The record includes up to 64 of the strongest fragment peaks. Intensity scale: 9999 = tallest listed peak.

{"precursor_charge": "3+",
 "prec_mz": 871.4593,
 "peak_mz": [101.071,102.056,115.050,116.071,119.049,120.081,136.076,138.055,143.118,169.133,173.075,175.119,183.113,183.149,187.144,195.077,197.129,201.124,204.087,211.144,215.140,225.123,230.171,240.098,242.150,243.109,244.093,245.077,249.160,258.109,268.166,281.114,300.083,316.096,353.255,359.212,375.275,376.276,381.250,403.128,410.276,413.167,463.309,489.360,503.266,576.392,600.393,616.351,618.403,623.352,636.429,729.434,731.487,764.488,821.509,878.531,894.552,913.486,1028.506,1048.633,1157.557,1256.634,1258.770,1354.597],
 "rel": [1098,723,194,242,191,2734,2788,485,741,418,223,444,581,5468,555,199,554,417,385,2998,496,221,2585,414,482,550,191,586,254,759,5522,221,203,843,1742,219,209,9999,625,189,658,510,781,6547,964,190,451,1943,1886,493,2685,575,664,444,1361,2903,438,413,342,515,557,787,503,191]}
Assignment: [+229.1629]-GSELLS[+79.9663]DDEVPLGIGGQFLK[+229.1629] (near certain)
PTMs: a TMT 6/10/11-plex tag on the N-terminus, phosphorylation on S6 and a TMT 6/10/11-plex tag on K20; Share of listed intensity explained: 72%; Cleavages seen: 11 of 19; Source protein: Zinc finger protein 500 (ZNF500, O60304); Location: 139-158; Organism: Homo sapiens; Observed mass: 2611.356 Da; Residues whose order the peaks leave open: G1-E3, S6-V10, P11-L12, G13-I14
Peak identities:
376.276 → y1
489.360 → y2
636.429 → y3
764.488 → y4
821.509 → y5
878.531 → y6
1048.633 → y8
1258.770 → y10
503.266 → b3
616.351 → b4
729.434 → b5
1354.597 → b10
913.486 → b7-H3PO4
1028.506 → b8-H3PO4
1157.557 → b9-H3PO4
115.050 → GG internal
169.133 → VP-CO internal
183.149 → PL-CO internal
197.129 → VP internal
211.144 → PL internal
243.109 → GGQ internal
245.077 → DE internal
268.166 → PLG internal
381.250 → PLGI internal
101.071 → imm(Q)
102.056 → imm(E)
120.081 → imm(F)
230.171 → intact tag

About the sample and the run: The sample analysed here came from Homo sapiens. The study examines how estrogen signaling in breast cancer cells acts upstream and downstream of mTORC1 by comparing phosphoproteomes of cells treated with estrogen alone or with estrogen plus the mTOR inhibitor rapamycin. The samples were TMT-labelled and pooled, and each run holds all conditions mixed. Experimental condition: strain: MCF-7; material: cells; mixed conditions: estrogen; estrogen plus rapamycin. Mass spectrometer used: Q Exactive.